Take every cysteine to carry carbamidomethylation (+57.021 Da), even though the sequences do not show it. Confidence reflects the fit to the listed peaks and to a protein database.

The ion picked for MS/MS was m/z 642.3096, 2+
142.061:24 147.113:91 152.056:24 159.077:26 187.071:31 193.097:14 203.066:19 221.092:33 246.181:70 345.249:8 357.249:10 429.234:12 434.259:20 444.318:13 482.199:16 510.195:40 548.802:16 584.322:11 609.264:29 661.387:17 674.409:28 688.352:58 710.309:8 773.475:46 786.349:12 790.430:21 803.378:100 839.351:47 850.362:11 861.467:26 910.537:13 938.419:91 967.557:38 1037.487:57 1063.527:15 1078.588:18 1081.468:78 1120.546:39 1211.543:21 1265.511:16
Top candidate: YGSDAENISTVK
Assignment confidence: firm
Mods: none
Calculated mass: 1282.6041 Da
Bonds covered: 8 of 11
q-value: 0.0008
Protein: 1-phosphatidylinositol-5-phosphate 4-kinase (ppk-2, Q9BL73)
Measured neutral mass: 1282.605 Da
Order taken from the database: S3-D4, N7-I8, S9-T10
Labelled peaks:
147.11  y1
246.18  y2
434.26  y4
661.39  y6
790.43  y7
861.47  y8
1063.53  y10
1120.55  y11
221.09  b2
850.36  b8
193.10  a2

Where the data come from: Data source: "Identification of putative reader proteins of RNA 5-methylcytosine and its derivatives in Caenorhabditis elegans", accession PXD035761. Sample: Caenorhabditis elegans. Sample conditions: material: whole worm lysate, RNA bait pulldown; time: gravid adult; medium: NGM plates with E. coli HB101. Digestion of the proteins employed trypsin. MS/MS acquired on Q Exactive. The software merged each recognised isotope cluster into one peak at charge 1.